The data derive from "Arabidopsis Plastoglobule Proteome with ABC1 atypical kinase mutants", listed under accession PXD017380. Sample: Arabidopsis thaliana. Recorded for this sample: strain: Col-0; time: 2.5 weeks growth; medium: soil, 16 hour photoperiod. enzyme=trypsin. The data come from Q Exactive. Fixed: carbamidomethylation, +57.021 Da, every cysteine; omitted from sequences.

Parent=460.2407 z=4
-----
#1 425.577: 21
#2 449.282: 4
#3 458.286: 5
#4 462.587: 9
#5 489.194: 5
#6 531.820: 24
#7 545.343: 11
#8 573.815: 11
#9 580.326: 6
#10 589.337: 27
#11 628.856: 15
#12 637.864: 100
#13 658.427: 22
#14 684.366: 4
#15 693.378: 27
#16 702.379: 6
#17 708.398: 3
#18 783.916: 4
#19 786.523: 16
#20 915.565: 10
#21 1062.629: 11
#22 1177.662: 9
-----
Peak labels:
545.343: y4
658.427: y5 +L
786.523: y6 +K
915.565: y7 +E
458.286: y7^2
1062.629: y8 +F
531.820: y8^2
1177.662: y9 +D
589.337: y9^2
637.864: y10^2 +P
425.577: y10^3
702.379: y11^2 +E
783.916: y12^2 +Y
449.282: y7-H2O^2
580.326: y9-H2O^2
628.856: y10-H2O^2
693.378: y11-H2O^2
Possible peptides: {"DGVYEPDFEKLERLK": "99%"}
Mods: none; Chemical formula: C83H128N20O27; Calculated monoisotopic mass: 1836.9258 Da; Share of listed intensity explained: 91%; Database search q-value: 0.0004; Measured neutral mass: 1836.934 Da